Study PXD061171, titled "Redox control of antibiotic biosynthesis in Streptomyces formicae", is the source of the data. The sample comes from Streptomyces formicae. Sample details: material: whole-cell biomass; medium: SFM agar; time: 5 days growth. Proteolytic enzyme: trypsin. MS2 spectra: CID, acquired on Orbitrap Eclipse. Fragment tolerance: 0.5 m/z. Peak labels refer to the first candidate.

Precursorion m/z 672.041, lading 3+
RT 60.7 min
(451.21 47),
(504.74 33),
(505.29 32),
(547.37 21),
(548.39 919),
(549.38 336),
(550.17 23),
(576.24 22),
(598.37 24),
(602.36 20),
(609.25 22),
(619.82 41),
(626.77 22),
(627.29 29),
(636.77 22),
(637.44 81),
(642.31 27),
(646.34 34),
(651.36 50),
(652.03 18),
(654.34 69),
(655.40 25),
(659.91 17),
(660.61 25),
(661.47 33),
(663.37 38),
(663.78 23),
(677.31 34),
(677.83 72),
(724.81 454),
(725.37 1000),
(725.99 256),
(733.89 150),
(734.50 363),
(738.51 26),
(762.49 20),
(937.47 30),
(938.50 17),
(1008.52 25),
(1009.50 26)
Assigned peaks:
y2 +PK[TMTpro]	548.39
y3 +L	661.47
y4 +T	762.49
b6	937.47
b7 +A	1008.52
b7^2	504.74
b9^2 +DE	626.77
b10^2 +T	677.31
b11^2 +L	733.89
b11-H2O^2	724.81
y2 isotope	549.38
b6 isotope	938.50
Peptide: [TMTpro]-AYAQAQADETLPK[TMTpro]
Estimated probability: 99%
Mods: a TMTpro tag on the N-terminus and a TMTpro tag on K13; Elemental formula: C77[13C]14H146N18[15N]4O28; Calculated mass: 2013.1028 Da; Share of listed intensity explained: 46%; Protein: Ferrous iron transport periplasmic protein EfeO, contains peptidase-M75 domain and (Frequently) cupredoxin-like domain (KY5_2273, A0A291Q6D4); Position in protein: 150-162; Residues whose order the peaks leave open: A1-Q6, D8-E9, P12-K13